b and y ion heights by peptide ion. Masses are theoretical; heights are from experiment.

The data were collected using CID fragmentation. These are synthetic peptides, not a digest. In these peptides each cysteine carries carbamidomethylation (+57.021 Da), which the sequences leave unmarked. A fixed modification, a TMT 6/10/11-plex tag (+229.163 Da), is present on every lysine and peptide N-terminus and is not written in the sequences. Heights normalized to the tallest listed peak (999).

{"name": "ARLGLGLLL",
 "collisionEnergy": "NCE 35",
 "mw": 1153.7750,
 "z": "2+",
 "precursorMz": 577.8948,
 "mz": [245.186,314.211,370.753,399.263,415.292,455.805,457.308,512.347,528.376,570.393,627.414,698.481,740.498,797.519,854.582,910.604,1023.688],
 "intensity": [50,10,10,120,30,589,40,999,40,10,10,10,20,60,20,260,50],
 "assignment": ["y2+","b4++","b5++","b6++","y4+","b7++","b2+","b8++","y5+","b3+","b4+","y7+","b5+","b6+","y8+","b7+","b8+"]}

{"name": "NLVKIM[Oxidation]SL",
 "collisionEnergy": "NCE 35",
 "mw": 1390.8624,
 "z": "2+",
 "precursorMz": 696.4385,
 "mz": [344.213,366.169,457.297,479.253,513.857,524.836,556.366,587.375,630.891,836.511,913.624,935.580,1026.708,1048.664,1173.743],
 "intensity": [260,20,999,20,999,40,420,859,719,310,100,240,100,140,110],
 "assignment": ["b1+","y3+","b2+","y4+","b5++","y7++","b3+","b6++","b7++","y5+","b4+","y6+","b5+","y7+","b6+"]}

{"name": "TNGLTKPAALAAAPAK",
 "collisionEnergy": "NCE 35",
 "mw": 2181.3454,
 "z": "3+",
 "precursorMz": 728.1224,
 "mz": [331.218,376.276,445.261,447.313,502.282,537.340,544.366,555.348,585.866,615.366,621.385,656.903,686.440,713.445,716.414,733.977,748.964,757.477,784.482,820.001,841.042,868.527,869.553,870.561,904.046,926.575,941.598,1012.635,1073.672,1109.688,1638.994],
 "intensity": [33,189,11,33,22,144,677,22,33,255,211,400,211,511,67,22,511,211,755,999,44,22,44,122,44,89,44,366,22,89,22],
 "assignment": ["b1+","y1+","b2+","y2+","b3+","b6++","y3+","y10++","b7++","b4+","b8++","b9++","y5+","b10++","b5+","y11++","b11++","y6+","b12++","b13++","y13++","b14++","y14++","y7+","b15++","y15++","y8+","y9+","b6+","y10+","b13+"]}

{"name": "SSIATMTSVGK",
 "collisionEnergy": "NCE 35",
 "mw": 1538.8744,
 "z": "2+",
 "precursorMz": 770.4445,
 "mz": [317.202,376.276,404.234,433.297,517.318,532.366,568.831,588.355,619.398,689.403,720.445,820.444,851.486,921.491,952.534,1008.523,1023.571,1107.592,1136.655,1164.613,1223.687],
 "intensity": [170,380,390,999,709,360,10,819,559,589,969,500,539,420,889,290,989,200,250,170,230],
 "assignment": ["b1+","y1+","b2+","y2+","b3+","y3+","y9++","b4+","y4+","b5+","y5+","b6+","y6+","b7+","y7+","b8+","y8+","b9+","y9+","b10+","y10+"]}

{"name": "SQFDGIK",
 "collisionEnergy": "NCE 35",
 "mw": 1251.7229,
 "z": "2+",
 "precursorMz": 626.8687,
 "mz": [317.202,331.208,376.276,445.261,468.771,489.360,546.381,592.329,661.408,707.356,764.378,808.477,877.462,936.535],
 "intensity": [70,20,310,110,10,50,999,100,130,929,100,170,130,60],
 "assignment": ["b1+","y4++","y1+","b2+","y6++","y2+","y3+","b3+","y4+","b4+","b5+","y5+","b6+","y6+"]}

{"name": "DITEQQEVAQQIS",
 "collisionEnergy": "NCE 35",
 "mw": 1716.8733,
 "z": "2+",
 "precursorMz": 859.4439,
 "mz": [345.197,458.281,475.251,546.288,559.329,645.357,688.371,774.399,816.430,902.458,944.489,1030.516,1073.531,1159.559,1172.600,1243.637,1260.607,1371.695,1373.691],
 "intensity": [615,154,77,231,77,231,384,538,768,154,231,307,461,77,999,461,154,307,231],
 "assignment": ["b1+","b2+","y4+","y5+","b3+","y6+","b4+","y7+","b5+","y8+","b6+","y9+","b7+","y10+","b8+","b9+","y11+","b10+","y12+"]}